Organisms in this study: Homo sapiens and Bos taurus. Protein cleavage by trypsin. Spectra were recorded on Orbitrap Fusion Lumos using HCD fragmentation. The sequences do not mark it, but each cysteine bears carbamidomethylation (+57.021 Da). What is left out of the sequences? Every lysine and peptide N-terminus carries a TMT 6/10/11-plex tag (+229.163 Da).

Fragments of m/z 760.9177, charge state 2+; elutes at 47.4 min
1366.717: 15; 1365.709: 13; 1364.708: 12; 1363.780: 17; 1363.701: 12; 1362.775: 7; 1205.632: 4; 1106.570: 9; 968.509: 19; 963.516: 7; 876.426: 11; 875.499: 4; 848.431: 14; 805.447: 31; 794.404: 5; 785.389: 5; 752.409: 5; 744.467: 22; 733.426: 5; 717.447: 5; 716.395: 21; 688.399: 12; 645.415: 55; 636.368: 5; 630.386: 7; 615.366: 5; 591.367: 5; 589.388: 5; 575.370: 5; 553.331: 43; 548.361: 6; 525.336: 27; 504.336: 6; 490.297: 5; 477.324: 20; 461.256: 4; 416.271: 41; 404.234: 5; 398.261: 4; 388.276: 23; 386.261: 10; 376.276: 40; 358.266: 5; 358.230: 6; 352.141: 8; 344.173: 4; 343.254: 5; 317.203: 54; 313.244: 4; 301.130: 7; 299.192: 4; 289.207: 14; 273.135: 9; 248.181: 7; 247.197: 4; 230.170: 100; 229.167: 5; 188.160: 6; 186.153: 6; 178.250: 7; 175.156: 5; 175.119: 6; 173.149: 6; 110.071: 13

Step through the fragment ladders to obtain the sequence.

Charge 2+ and m/z 760.9177 put the neutral mass of the precursor at 1519.821 Da.

The y ions, taken from the C-terminus, build up from water plus a proton (19.018):
y1 376.276: +357.258 = K(+229.16)
y2 477.324: +101.048 = T
y3 548.361: +71.037 = A
y4 645.415: +97.054 = P
y5 805.447: +160.032 = C(+57.02)
y6 968.509: +163.062 = Y
The whole peptide (MH+) lies 552.32 above the last y ion, matching a gap (could be H + W, after taking off the terminal +229.16, in either order)

Reading the b ions from the N-terminus, with a proton (1.007) as the start:
b1 317.203: +316.196 = S with the terminal +229.16
b2 416.271: +99.068 = V
b3 553.331: +137.060 = H
b4 716.395: +163.064 = Y
b5 876.426: +160.031 = C(+57.02)

The peptide in the match is SVHYCPATK, at 1519.822 Da by calculation.

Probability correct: 99%
Assigned peaks: whole tag = 230.170; y4 = 645.415; b1 = 317.203; b3 = 553.331; b2 = 416.271; y1 = 376.276; y5 = 805.447; a3 = 525.336; a2 = 388.276; b4 = 716.395; y2 = 477.324; y6 = 968.509; a5 = 848.431; a1 = 289.207; immonium H = 110.071; a4 = 688.399; b5 = 876.426; int HY-CO = 273.135; int HY = 301.130; y3 = 548.361; y1-H2O = 358.266; parent-NH3^2 = 752.409; b2-H2O = 398.261